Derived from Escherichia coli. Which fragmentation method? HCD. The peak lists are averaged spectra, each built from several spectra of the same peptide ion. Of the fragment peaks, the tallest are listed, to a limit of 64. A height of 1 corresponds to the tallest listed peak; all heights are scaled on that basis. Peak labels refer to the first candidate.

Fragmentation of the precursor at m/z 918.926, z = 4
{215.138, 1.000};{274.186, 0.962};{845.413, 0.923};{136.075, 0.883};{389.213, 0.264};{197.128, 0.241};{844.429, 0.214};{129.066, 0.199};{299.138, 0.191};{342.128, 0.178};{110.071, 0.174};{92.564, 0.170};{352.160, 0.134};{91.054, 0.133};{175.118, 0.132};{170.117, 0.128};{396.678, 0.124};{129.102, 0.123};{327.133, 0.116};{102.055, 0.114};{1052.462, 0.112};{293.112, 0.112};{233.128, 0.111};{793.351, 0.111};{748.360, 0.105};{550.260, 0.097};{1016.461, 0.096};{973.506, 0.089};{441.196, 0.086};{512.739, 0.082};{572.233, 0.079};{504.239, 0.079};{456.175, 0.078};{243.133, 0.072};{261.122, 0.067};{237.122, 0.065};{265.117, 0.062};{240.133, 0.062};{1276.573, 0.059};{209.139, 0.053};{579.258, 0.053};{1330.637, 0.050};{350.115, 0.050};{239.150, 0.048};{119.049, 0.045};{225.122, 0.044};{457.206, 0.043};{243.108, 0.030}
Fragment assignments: 175.118 y1 +R, 274.186 y2 +V, 389.213 y3 +D, 504.239 y4 +N(deam), 748.360 y6 +PF, 845.413 y7 +P, 973.506 y8 +K, 1330.637 y11 +N(deam)NQ, 243.133 b2 +EI, 225.122 b2-H2O, 1016.461 b9-H2O, 1276.573 b11-H2O, 102.055 a1, 215.138 a2, 233.128 internal PY-CO, 237.122 internal TY-CO, 243.108 internal NQ, 261.122 internal PY, 265.117 internal TY, 293.112 internal YE, 299.138 internal YY-CO, 327.133 internal YY, 342.128 internal PDE, 352.160 internal HVD, 441.196 internal PDEV, 456.175 internal YYE, 457.206 internal PPFN(deam), 572.233 internal PPFN(deam)D, 110.071 imm(H), 136.075 imm(Y)
Putative peptide: EIPDEVHVDPYLCTYYYEIN(deam)NQKPPFN(deam)DVR
Chance of being right: 45%
Also possible: EIPDEVHVDPYLCTYYYEINN(deam)QKPPFN(deam)DVR [45%]
Taxon: Escherichia coli